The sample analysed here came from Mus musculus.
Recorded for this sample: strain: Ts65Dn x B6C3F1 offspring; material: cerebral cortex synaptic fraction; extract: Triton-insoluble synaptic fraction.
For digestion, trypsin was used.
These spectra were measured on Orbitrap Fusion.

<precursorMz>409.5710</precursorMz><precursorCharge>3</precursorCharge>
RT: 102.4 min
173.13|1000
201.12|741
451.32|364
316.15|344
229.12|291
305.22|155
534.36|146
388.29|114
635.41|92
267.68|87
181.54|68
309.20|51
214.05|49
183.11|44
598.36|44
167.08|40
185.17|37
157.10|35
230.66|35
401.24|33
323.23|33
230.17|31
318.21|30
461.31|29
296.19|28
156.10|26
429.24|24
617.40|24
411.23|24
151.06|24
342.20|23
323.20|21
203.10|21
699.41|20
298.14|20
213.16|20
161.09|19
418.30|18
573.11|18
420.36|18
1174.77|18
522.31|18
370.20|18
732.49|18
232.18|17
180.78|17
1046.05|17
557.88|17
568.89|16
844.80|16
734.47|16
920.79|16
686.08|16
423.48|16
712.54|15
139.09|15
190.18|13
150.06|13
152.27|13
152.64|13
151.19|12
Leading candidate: SLDLVTM[+15.9949]K[+304.2071]
Confidence in the match: 99%
Mods: oxidation on M7 and a TMTpro tag on K8 | Theoretical neutral mass: 1225.6913 Da | Mass error: -0.1 ppm | Share of listed intensity explained: 75% | Backbone bonds with an ion: 6 of 7 | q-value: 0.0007 | Observed mass: 1225.691 Da | Stretches of unproven order: S1-L2
Peak identities:
mz,ion
173.13,a2
201.12,b2
451.32,y1
316.15,b3
229.12,int(LD)
305.22,whole tag
534.36,y2-CH4SO
635.41,y3-CH4SO
183.11,b2-H2O
598.36,y2
185.17,int(LV-CO)
401.24,a4
429.24,b4
411.23,b4-H2O
342.20,int(LDL)
699.41,y3
298.14,b3-H2O
213.16,int(LV)
734.47,y4-CH4SO